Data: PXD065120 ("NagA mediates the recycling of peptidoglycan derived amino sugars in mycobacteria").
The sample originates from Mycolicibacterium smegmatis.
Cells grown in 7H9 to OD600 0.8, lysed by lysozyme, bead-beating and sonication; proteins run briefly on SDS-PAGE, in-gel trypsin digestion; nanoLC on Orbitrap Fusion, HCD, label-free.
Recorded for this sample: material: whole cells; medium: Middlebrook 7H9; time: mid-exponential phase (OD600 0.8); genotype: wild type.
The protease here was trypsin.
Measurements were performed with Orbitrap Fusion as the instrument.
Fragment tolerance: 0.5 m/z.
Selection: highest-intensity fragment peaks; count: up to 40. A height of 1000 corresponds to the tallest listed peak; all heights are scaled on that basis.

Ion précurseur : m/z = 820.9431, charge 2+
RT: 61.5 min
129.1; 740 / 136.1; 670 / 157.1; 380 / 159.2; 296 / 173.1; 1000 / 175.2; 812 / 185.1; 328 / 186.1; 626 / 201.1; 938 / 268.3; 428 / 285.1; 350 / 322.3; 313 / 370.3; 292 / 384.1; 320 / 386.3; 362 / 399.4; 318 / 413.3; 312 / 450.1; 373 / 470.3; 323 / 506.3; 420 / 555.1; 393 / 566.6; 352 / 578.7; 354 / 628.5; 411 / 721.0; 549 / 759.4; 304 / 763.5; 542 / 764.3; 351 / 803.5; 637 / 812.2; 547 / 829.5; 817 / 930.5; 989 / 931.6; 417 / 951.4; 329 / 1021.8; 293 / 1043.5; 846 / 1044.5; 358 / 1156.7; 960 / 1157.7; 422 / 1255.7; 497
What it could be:
1. TVGQVLLTAHDISMR 99%
PTMs: none; Protein: Glutamate 5-kinase (proB, A0R148); Position in protein: 104-118; Precursor neutral mass: 1639.872 Da
Fragment matches: 175.2 = y1 +R | 506.3 = y4 +ISM | 829.5 = y7 +AHD | 930.5 = y8 +T | 1043.5 = y9 +L | 1156.7 = y10 +L | 578.7 = y10^2 | 1255.7 = y11 +V | 628.5 = y11^2 | 721.0 = y13^2 +GQ | 201.1 = b2 +TV | 386.3 = b4 +GQ | 157.1 = y1-H2O | 173.1 = a2 | 812.2 = prec-H2O^2 | 931.6 = y8 iso1 | 1044.5 = y9 iso1 | 1157.7 = y10 iso1